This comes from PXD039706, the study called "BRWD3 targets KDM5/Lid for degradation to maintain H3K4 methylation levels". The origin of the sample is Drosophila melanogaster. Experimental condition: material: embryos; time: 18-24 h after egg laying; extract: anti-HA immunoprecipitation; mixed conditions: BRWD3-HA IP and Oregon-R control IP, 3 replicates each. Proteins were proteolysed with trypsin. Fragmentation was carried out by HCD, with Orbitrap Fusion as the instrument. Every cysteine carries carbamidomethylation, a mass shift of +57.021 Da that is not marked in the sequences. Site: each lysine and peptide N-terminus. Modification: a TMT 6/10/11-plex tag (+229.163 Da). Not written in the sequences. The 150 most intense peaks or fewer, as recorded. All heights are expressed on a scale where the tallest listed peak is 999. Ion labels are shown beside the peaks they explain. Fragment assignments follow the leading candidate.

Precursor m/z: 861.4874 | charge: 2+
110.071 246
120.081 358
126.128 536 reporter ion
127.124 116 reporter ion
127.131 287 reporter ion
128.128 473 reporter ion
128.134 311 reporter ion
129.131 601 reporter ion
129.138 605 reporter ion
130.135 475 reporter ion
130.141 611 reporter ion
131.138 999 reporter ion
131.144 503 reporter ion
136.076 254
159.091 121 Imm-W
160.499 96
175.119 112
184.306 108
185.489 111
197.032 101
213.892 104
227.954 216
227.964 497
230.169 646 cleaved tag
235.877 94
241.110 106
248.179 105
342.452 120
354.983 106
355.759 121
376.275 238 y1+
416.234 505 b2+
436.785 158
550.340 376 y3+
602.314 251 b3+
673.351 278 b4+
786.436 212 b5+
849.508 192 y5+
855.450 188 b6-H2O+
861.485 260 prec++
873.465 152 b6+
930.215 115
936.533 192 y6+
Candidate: ADWALSWISSK [very high, 99%]
Molecular formula: C75[13C]8H126N16[15N]2O21 | Calculated monoisotopic mass: 1720.9554 Da | Precursor mass error: +2.8 ppm | Cleavages seen: 7 of 10 | Source protein: Ribonucleoside-diphosphate reductase subunit M2 (RnrS, P48592) | Position in protein: 211-221 | Protein's organism: Drosophila melanogaster | Precursor neutral mass: 1720.960 Da